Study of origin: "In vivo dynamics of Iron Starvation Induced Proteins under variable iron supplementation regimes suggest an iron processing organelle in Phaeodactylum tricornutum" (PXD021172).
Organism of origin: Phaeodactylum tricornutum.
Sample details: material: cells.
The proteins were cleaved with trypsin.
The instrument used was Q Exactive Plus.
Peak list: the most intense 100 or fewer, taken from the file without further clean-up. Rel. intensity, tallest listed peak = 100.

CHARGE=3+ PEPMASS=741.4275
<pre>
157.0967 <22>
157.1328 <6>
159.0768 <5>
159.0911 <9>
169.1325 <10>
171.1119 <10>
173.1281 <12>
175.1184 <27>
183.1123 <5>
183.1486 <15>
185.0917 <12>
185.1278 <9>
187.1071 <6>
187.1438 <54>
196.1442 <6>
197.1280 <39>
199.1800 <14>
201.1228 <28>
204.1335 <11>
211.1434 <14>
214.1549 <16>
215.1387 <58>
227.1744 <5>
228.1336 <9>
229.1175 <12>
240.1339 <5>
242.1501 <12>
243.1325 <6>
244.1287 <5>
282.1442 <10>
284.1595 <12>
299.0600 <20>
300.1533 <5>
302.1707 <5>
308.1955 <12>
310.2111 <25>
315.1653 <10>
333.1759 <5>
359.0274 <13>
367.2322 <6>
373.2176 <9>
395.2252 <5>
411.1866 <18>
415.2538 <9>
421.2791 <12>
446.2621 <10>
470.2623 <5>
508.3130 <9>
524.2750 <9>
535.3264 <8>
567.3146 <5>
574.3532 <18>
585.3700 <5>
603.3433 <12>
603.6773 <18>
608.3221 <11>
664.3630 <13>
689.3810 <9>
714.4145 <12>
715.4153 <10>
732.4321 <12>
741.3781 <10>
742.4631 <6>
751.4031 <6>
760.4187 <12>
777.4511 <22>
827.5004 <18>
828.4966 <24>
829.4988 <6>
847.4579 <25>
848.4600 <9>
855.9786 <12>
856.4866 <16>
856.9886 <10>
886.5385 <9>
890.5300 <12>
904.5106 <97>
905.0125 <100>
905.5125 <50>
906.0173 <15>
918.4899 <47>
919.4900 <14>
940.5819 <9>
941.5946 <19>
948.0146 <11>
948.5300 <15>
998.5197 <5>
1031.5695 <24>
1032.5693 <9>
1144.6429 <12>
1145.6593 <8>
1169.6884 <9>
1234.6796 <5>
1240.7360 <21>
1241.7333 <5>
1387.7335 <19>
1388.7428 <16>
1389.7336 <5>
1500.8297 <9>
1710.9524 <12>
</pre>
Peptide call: LTISPPLLNELIASADKLEK(+57.02), 60% / LTISPPLLNELIASADKLE(+57.02)K, 15%
Localization is not certain.
Precursor neutral mass: 2221.261 Da
Peak identities for the leading candidate:
  157.0967 internal-SP-CO
  157.1328 internal-IA-CO
  159.0768 internal-AS
  173.1281 internal-IS-CO
  183.1123 internal-IS-H2O
  183.1486 internal-PL-CO
  185.0917 internal-SP
  185.1278 internal-IA
  187.1071 y1-NH3
  187.1438 a2
  197.1280 b2-H2O
  199.1800 internal-LL-CO
  201.1228 internal-IS
  204.1335 y1
  211.1434 internal-PL
  215.1387 b2
  227.1744 internal-LL
  228.1336 internal-LN
  243.1325 internal-EL
  244.1287 internal-DK
  282.1442 internal-SPP
  284.1595 internal-TIS-H2O
  302.1707 internal-TIS
  308.1955 internal-PPL
  310.2111 b3-H2O
  315.1653 y2-H2O
  333.1759 y2
  395.2252 internal-ISPP
  415.2538 b4
  421.2791 internal-PPLL
  446.2621 y3
  470.2623 internal-LLNE
  535.3264 internal-PPLLN
  567.3146 internal-PLLNE
  574.3532 y4
  664.3630 internal-PPLLNE
  689.3810 y5
  760.4187 y6
  847.4579 y7
  848.4600 y7 M+1
  855.9786 y15^2
  856.4866 y15^2 M+1
  856.9886 y15^2 M+2
  904.5106 y16^2
  905.0125 y16^2 M+1
  905.5125 y16^2 M+2
  906.0173 y16^2 M+3
  918.4899 y8
  919.4900 y8 M+1
  948.0146 y17^2
  1031.5695 y9
  1032.5693 y9 M+1
  1144.6429 y10
  1387.7335 y12
  1388.7428 y12 M+1
  1500.8297 y13
  1710.9524 y15